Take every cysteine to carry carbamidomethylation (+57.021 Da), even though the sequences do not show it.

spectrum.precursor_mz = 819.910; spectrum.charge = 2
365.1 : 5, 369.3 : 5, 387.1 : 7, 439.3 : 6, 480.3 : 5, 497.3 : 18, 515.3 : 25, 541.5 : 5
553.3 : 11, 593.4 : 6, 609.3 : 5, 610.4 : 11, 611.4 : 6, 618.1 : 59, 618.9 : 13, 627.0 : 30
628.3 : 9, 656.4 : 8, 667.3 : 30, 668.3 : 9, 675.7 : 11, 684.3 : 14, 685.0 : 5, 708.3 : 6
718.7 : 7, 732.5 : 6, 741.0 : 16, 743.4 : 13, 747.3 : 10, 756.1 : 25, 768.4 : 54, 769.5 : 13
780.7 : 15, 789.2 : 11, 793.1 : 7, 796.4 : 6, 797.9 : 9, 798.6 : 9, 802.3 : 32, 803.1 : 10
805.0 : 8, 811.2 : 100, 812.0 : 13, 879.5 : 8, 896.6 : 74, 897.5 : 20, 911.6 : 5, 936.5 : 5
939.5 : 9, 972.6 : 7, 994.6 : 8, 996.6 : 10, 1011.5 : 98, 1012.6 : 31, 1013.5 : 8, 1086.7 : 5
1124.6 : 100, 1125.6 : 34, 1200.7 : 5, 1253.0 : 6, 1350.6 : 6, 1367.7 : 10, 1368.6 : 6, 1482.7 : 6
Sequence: GTIDQIDKTNNTYR - near certain, 99%
Monoisotopic mass: 1637.8009 Da
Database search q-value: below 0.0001
Protein match: Clumping factor A (clfA, Q53653)
Taxon: Staphylococcus aureus
Observed mass: 1637.805 Da
Peak labels:
365.1 : 5 unassigned, 369.3 : 5 b4-H2O, 387.1 : 7 b4, 439.3 : 6 y3, 480.3 : 5 unassigned, 497.3 : 18 b5-H2O, 515.3 : 25 b5, 541.5 : 5 unassigned
553.3 : 11 y4, 593.4 : 6 unassigned, 609.3 : 5 unassigned, 610.4 : 11 b6-H2O, 611.4 : 6 unassigned, 618.1 : 59 unassigned, 618.9 : 13 unassigned, 627.0 : 30 y10^2
628.3 : 9 b6, 656.4 : 8 unassigned, 667.3 : 30 y5, 668.3 : 9 y5 iso1, 675.7 : 11 unassigned, 684.3 : 14 y11^2, 685.0 : 5 unassigned, 708.3 : 6 unassigned
718.7 : 7 unassigned, 732.5 : 6 unassigned, 741.0 : 16 y12^2, 743.4 : 13 b7, 747.3 : 10 unassigned, 756.1 : 25 unassigned, 768.4 : 54 y6, 769.5 : 13 y6 iso1
780.7 : 15 unassigned, 789.2 : 11 unassigned, 793.1 : 7 unassigned, 796.4 : 6 unassigned, 797.9 : 9 unassigned, 798.6 : 9 unassigned, 802.3 : 32 unassigned, 803.1 : 10 unassigned
805.0 : 8 unassigned, 811.2 : 100 p-H2O^2, 812.0 : 13 unassigned, 879.5 : 8 y7-NH3, 896.6 : 74 y7, 897.5 : 20 y7 iso1, 911.6 : 5 unassigned, 936.5 : 5 unassigned
939.5 : 9 unassigned, 972.6 : 7 b9, 994.6 : 8 y8-NH3, 996.6 : 10 unassigned, 1011.5 : 98 y8, 1012.6 : 31 y8 iso1, 1013.5 : 8 unassigned, 1086.7 : 5 b10
1124.6 : 100 y9, 1125.6 : 34 y9 iso1, 1200.7 : 5 b11, 1253.0 : 6 unassigned, 1350.6 : 6 unassigned, 1367.7 : 10 y11, 1368.6 : 6 y11 iso1, 1482.7 : 6 unassigned

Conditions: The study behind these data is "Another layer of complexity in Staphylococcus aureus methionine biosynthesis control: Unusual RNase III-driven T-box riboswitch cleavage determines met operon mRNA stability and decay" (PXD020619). The sample analysed here came from Staphylococcus aureus subsp. aureus str. Newman. Sample conditions: strain: Newman; material: cells; medium: chemically defined medium without methionine; treatment: methionine addition after methionine deprivation; dose: 10 mM methionine; time: 240 min after methionine addition; method: Orbitrap Elite, label-free. The protease here was trypsin. Acquired with CID fragmentation. Fragments were measured at unit resolution, so match them within 0.5 m/z.